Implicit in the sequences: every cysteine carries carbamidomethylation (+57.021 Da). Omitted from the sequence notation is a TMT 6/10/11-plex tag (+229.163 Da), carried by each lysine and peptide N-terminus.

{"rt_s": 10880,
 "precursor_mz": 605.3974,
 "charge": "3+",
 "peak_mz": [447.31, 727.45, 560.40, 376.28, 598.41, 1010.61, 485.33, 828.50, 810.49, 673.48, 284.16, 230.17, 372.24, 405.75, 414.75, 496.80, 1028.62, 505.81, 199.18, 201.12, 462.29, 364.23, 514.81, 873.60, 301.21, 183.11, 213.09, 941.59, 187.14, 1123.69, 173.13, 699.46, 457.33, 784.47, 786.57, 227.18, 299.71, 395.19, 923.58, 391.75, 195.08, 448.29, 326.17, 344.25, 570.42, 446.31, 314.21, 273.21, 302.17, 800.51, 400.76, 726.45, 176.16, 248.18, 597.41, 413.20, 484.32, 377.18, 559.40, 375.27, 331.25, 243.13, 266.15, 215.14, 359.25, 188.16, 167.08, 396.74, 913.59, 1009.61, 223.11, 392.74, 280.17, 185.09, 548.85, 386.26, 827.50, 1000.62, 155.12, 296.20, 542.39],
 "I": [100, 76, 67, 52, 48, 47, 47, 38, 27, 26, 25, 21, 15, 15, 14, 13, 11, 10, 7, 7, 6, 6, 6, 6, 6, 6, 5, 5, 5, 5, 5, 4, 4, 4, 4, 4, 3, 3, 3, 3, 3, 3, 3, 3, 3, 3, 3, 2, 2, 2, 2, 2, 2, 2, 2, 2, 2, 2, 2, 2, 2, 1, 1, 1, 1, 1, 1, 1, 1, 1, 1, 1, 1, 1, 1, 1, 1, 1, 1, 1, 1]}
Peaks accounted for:
- 173.13: LS-CO internal
- 183.11: LS-H2O internal
- 187.14: TL-CO internal
- 199.18: LL-CO internal
- 201.12: LS internal
- 215.14: TL internal
- 227.18: LL internal
- 230.17: intact tag
- 243.13: LE internal
- 273.21: a1
- 284.16: TLS-H2O internal
- 296.20: LSL-H2O internal
- 301.21: b1
- 302.17: TLS internal
- 314.21: LSL internal
- 344.25: a2
- 359.25: y1-NH3
- 372.24: b2
- 376.28: y1
- 447.31: y2
- 457.33: a3
- 485.33: b3
- 542.39: y3-H2O
- 560.40: y3
- 570.42: a4
- 598.41: b4
- 673.48: y4
- 699.46: a5
- 727.45: b5
- 786.57: y5
- 800.51: a6
- 810.49: b6-H2O
- 828.50: b6
- 873.60: y6
- 913.59: a7
- 923.58: b7-H2O
- 941.59: b7
- 1000.62: a8
- 1010.61: b8-H2O
- 1028.62: b8
- 1123.69: b9-H2O
Sequence: AALLETLSLLLAK (0.99)
Modified residues: only the fixed ones
Formula: C79[13C]8H154N16[15N]2O22
Monoisotopic mass: 1813.1694 Da
Mass error: +0.5 ppm
Intensity explained: 83%
Cleavages seen: 12 of 12
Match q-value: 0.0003
Observed mass: 1813.170 Da
Order not shown by the fragments: none

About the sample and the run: Source species: Homo sapiens. Sample conditions: material: lung tissue; clinical group: never-smoker lung adenocarcinoma without EGFR or ALK alteration; extract: tryptic peptides, high-pH reversed-phase fraction, global proteome; fraction: 23. The proteins underwent trypsin digestion. The mass spectrometer used was Q Exactive, with HCD as the fragmentation method.